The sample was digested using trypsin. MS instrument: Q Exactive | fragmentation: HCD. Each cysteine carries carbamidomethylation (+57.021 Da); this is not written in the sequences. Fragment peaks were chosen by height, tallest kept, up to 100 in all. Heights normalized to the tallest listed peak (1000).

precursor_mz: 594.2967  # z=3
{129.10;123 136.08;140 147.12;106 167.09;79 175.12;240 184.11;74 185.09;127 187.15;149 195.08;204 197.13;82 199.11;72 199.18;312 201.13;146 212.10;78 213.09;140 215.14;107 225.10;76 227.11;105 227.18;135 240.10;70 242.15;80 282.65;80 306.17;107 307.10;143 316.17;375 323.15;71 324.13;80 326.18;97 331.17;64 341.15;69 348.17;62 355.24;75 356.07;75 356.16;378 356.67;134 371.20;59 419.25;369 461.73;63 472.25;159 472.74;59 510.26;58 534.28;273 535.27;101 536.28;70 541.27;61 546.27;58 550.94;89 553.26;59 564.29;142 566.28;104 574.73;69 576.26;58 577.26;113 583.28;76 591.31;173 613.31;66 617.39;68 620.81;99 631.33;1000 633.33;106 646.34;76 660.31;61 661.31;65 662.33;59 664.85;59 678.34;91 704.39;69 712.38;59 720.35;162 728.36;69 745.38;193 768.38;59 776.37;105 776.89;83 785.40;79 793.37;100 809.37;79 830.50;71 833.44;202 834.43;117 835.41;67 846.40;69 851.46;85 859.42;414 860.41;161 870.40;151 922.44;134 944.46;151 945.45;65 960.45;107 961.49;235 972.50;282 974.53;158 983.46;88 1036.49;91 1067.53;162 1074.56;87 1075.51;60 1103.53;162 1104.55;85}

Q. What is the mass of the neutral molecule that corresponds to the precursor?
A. First m/z − 1.00728, then × 3: 1779.868 Da.

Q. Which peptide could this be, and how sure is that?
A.
- NPEISHMLNNPDIMR, 99%

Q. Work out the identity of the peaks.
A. y_1 at 175.12, a_2 at 184.11, b_2-17 at 195.08, b_2 at 212.10, y_2 at 306.17, y_5(2+) at 316.17, b_3-17 at 324.13, int PDI at 326.18, b_3 at 341.15, y_3 at 419.25, b_8(2+) at 461.73, y_4 at 534.28, b_5 at 541.27, int PEISH at 564.29, y_5-18 at 613.31, y_10(2+) at 620.81, y_5 at 631.33, b_6-18 at 660.31, b_6-17 at 661.31, b_6 at 678.34, y_6-17 at 728.36, y_6 at 745.38, y_13-18(2+) at 776.37, y_13(2+) at 785.40, b_7 at 809.37, y_7 at 859.42, b_8 at 922.44, y_8 at 972.50, b_9 at 1036.49, y_9 at 1103.53

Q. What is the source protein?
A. Ubiquilin-1 (UBQLN1, Q9UMX0), residues 222 to 236.

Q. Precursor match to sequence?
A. Referenced to the computed m/z of 594.2872, the error is +16.1 ppm.

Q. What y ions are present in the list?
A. y1, y2, y3, y4, y5, y6, y7, y8, y9, y10 and y13.

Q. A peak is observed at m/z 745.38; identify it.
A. The peak at m/z 745.38 is y_6: the last 6 residues (NPDIMR), charge 1+.